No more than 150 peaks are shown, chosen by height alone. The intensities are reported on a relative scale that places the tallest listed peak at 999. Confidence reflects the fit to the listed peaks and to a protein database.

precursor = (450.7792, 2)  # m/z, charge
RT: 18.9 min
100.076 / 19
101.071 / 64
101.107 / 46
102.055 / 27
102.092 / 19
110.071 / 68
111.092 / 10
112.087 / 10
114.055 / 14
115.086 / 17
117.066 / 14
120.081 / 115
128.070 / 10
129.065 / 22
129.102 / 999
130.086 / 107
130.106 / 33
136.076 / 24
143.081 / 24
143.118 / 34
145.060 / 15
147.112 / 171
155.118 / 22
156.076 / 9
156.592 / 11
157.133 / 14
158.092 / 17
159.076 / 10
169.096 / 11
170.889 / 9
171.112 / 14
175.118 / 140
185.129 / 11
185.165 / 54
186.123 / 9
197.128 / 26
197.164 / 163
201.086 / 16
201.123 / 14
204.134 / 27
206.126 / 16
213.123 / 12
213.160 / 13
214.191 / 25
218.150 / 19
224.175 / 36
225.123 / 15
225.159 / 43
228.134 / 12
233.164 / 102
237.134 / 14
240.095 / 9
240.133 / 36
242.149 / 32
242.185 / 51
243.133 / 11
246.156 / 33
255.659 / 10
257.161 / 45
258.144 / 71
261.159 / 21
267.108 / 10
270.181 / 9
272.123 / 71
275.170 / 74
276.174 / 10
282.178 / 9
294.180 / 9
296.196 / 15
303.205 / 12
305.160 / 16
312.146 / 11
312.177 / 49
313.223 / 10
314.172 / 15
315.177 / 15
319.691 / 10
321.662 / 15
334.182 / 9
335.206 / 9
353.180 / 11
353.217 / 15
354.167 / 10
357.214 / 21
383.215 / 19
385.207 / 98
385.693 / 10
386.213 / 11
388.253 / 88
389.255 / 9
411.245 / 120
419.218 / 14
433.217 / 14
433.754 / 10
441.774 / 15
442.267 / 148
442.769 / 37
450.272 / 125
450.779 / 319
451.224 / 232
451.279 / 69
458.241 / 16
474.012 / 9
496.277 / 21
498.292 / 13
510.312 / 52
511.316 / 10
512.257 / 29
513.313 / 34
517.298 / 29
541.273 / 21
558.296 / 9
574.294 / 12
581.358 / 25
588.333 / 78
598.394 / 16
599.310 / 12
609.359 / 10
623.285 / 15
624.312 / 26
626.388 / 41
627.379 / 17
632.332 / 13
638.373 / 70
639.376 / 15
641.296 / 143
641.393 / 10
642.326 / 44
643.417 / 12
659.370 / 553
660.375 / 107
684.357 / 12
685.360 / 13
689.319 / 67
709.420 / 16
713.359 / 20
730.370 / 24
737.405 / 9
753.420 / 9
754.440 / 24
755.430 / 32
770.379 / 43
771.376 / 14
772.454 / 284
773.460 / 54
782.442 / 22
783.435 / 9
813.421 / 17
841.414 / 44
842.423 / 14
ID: KIAAELQK
Assignment confidence: high
Modifications: none
Formula: C40H73N11O12
Explained intensity: 56%
Protein: Uncharacterized protein (AXG93_3271s1390, A0A176VQR5)
Residues: 50-57
Species: Marchantia polymorpha
Measured neutral mass: 899.544 Da
Matched peaks: 101.071 [immonium Q]; 101.107 [a_1]; 102.055 [immonium E]; 129.102 [y_1-18]; 130.086 [y_1-17]; 130.106 [y_1-18 iso1]; 147.112 [y_1]; 214.191 [a_2]; 224.175 [b_2-18]; 225.159 [b_2-17]; 242.185 [b_2]; 257.161 [y_2-18]; 258.144 [y_2-17]; 272.123 [AAE internal]; 275.170 [y_2]; 276.174 [y_2 iso1]; 296.196 [b_3-17]; 313.223 [b_3]; 314.172 [AEL internal]; 385.207 [IAAE internal]; 386.213 [IAAE internal iso1]; 388.253 [y_3]; 389.255 [y_3 iso1]; 441.774 [precursor-18(2+)]; 442.267 [precursor-17(2+)]; 442.769 [precursor-17(2+) iso1]; 450.779 [precursor(2+)]; 451.279 [precursor(2+) iso1]; 496.277 [b_5-17]; 517.298 [y_4]; 588.333 [y_5]; 598.394 [a_6]; 609.359 [b_6-17]; 626.388 [b_6]; 659.370 [y_6]; 660.375 [y_6 iso1]; 754.440 [b_7]; 755.430 [y_7-17]; 772.454 [y_7]; 773.460 [y_7 iso1]

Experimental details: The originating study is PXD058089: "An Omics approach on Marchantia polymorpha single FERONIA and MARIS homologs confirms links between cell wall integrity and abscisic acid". Organism of origin: Marchantia polymorpha. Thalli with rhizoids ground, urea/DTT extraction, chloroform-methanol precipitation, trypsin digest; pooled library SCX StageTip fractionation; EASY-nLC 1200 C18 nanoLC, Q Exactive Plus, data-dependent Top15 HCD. Sample conditions: run type: fraction series; material: thallus with rhizoids; pooled conditions: Tak-1, Tak-2, Mpfer-1, Mpmri-1; extract: strong cation exchange fractionation; fraction: SCX fraction 8. Enzymatic digestion was performed using trypsin. Fragmentation: HCD; instrument: Q Exactive Plus.